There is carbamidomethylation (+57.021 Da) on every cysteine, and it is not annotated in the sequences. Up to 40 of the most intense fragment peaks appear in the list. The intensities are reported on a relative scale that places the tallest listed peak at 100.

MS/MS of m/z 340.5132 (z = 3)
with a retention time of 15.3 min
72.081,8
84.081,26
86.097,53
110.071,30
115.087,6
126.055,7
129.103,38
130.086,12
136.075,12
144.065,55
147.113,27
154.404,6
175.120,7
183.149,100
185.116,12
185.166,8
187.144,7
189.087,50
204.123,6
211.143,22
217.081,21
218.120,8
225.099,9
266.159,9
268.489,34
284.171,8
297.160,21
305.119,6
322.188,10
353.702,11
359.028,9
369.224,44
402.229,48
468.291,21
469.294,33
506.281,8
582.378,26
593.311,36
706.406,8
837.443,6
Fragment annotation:
175.120 y1
369.224 y3
185.116 y3++
506.281 y4
593.311 y5
297.160 y5++
706.406 y6
353.702 y6++
402.229 y7++
268.489 y7+++
217.081 b2
189.087 a2
183.149 int. PI-CO
211.143 int. PI
225.099 int. SH
86.097 Imm-L/I
110.071 Imm-H
Putative IDs:
* DTPISHPPR (99%)
Modifications: none | Molecular formula: C44H70N14O14 | Precursor error: -1.8 ppm | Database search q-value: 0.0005 | Taxon: Psylliodes chrysocephalus | Order taken from the database: D1-T2

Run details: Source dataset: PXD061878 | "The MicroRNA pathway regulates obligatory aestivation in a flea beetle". Sample from Psylliodes chrysocephalus. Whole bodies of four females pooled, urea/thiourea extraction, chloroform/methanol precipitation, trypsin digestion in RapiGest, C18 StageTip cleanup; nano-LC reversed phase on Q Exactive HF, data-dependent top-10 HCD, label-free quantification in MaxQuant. Conditions of this sample: material: whole body, adult females (pool of 4). Protease: trypsin. Fragment ions were generated by HCD.